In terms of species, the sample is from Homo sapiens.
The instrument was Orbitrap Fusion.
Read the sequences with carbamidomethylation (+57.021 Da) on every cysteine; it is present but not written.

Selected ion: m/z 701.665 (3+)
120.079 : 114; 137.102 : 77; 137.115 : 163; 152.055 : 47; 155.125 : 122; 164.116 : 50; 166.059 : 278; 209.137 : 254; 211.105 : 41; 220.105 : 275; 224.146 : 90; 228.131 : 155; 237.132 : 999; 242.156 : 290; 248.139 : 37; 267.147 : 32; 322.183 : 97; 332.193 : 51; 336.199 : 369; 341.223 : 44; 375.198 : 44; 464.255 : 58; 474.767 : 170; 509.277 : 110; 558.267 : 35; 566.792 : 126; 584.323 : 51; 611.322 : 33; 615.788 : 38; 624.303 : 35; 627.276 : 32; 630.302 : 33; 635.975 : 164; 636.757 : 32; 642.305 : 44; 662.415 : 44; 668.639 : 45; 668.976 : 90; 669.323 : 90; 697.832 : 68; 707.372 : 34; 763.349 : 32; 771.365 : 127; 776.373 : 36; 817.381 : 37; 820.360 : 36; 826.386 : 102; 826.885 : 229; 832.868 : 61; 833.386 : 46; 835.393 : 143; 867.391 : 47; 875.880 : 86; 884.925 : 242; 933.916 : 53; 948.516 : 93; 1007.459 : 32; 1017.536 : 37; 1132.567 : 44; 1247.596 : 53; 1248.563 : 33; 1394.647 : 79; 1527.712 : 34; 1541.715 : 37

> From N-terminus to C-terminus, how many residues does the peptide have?
It contains 17 residues.

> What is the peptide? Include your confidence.
1. VHVQFFDDS(ph)PTR(+10)GWVSK(+8)	99%

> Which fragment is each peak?
  155.125 y1+
  242.156 y2+
  341.223 y3+
  584.323 y5+
  474.767 y8++
  558.267 y9++
  820.360 y13++
  933.916 y15++
  668.639 y16+++
  237.132 b2+
  336.199 b3+
  464.255 b4+
  611.322 b5+
  137.115 y1-H2O+
  224.146 y2-H2O+
  1132.567 y10-H3PO4+
  566.792 y10-H3PO4++
  1247.596 y11-H3PO4+
  624.303 y11-H3PO4++
  697.832 y12-H3PO4++
  771.365 y13-H3PO4++
  835.393 y14-H3PO4++
  875.880 y14-NH3++
  884.925 y15-H3PO4++
  209.137 a2+
  228.131 int. VQ
  375.198 int. VQF
  509.277 int. R(+10)GWV
  707.372 int. PTR(+10)GWV
  120.079 Imm-F
  668.976 y16+++ isotope